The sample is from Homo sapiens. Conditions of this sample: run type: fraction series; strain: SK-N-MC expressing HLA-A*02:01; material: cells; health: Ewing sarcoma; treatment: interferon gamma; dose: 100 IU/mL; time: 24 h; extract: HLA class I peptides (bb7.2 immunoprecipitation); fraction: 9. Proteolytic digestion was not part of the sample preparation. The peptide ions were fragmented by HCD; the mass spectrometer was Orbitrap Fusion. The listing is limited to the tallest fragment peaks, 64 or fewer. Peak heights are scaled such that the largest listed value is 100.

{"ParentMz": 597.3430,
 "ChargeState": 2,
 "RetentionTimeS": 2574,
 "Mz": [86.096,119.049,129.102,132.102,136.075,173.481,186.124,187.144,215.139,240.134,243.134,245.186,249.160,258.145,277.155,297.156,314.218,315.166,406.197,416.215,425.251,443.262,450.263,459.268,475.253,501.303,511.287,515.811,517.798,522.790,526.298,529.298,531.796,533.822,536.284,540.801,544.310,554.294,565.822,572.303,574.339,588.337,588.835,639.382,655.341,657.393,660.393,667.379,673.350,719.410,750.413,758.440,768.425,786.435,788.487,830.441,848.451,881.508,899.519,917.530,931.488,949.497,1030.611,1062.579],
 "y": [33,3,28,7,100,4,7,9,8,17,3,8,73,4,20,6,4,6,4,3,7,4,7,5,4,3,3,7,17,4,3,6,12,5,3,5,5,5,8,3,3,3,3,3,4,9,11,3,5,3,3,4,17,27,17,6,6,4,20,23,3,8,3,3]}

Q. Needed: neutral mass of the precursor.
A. Mass (neutral) 1192.671 Da, computed as (m/z − 1.00728) × 2.

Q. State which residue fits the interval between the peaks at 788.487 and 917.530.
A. The observed gap, 129.043, agrees with the residue mass of glutamate (E), 129.043.

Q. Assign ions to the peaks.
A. 132.102 = y1 | 245.186 = y2 | 660.393 = y6 | 788.487 = y7 | 917.530 = y8 | 459.268 = y8++ | 1030.611 = y9 | 515.811 = y9++ | 277.155 = b2 | 406.197 = b3 | 719.410 = b6 | 848.451 = b7 | 949.497 = b8 | 475.253 = b8++ | 1062.579 = b9 | 531.796 = b9++ | 899.519 = y8-H2O | 450.263 = y8-H2O++ | 830.441 = b7-H2O | 416.215 = b7-NH3++ | 931.488 = b8-H2O | 522.790 = b9-H2O++ | 249.160 = a2 | 588.337 = precursor-H2O++ | 186.124 = internal KG | 187.144 = internal TL-CO | 215.139 = internal TL | 240.134 = internal EK-H2O | 243.134 = internal LE | 258.145 = internal EK | 297.156 = internal EKG-H2O | 314.218 = internal KGK | 315.166 = internal EKG | 443.262 = internal EKGK | 86.096 = immonium L/I | 136.075 = immonium Y | 588.835 = precursor-H2O++ iso1

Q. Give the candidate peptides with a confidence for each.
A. YLEKGKETLL
Confidence in the match: 99%

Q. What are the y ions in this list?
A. y1, y2, y6, y7, y8 and y9.